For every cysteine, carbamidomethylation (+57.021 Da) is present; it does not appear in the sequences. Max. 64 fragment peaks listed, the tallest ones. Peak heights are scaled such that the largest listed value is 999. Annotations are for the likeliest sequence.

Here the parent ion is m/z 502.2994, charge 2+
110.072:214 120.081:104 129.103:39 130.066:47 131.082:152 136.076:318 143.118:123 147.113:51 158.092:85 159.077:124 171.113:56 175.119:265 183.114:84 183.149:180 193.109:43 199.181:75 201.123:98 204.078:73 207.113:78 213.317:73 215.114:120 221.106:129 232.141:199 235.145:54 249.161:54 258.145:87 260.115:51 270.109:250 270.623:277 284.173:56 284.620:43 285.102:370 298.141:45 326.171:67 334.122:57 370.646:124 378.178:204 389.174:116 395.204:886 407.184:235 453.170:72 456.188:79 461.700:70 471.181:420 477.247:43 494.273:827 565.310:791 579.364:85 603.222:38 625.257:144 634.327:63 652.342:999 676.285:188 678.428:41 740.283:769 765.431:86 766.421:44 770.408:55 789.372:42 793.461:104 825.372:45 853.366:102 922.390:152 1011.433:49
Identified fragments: y1+ +K = 147.113; y2+ +H = 284.173; y5+ +PVV = 579.364; y6+ +V = 678.428; y7+ +D = 793.461; b3+ +PID = 326.171; y1-H2O+ = 129.103; a2+ = 183.149; Imm-H = 110.072
Matches:
- PIDVPVVHK: toss-up, 50%
Measured neutral mass: 1002.584 Da

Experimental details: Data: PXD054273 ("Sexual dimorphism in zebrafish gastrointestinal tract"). Organism: Danio rerio. Sample details: material: gastrointestinal tract. Digested with trypsin. The mass spectrometer used was Q Exactive HF, with HCD as the fragmentation method.